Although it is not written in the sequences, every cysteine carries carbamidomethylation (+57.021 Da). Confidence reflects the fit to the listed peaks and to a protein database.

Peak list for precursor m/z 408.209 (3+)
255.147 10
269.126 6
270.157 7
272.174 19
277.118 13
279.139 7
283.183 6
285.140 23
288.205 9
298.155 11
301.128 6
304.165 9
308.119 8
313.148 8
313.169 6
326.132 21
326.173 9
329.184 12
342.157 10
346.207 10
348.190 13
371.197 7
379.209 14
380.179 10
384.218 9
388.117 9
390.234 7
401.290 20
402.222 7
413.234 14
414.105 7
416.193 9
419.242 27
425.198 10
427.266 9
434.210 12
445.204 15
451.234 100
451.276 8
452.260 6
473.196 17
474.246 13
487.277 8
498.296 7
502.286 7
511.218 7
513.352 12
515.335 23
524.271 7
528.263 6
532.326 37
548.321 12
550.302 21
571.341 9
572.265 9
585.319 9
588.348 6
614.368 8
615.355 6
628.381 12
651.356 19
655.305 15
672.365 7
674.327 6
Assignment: MGHFVTVFER
Confidence in the match: confident, 99%
Modified residues: none
Molecular formula: C56H83N15O14S
Explained intensity: 33%
Cleavages seen: 6 of 9
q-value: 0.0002
Taxon: Hordeum vulgare
Neutral mass: 1221.605 Da
Fragment matches:
304.17	y2
308.12	b3-H2O
326.13	b3
326.17	y5++
342.16	int(GHF)
434.21	y3-NH3
445.20	a4
451.23	y3
473.20	b4
550.30	y4
572.27	b5
651.36	y5
655.31	b6-H2O

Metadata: The biological source of the sample is Hordeum vulgare. Experimental condition: strain: Morex. The proteins underwent trypsin digestion. Measured on maXis.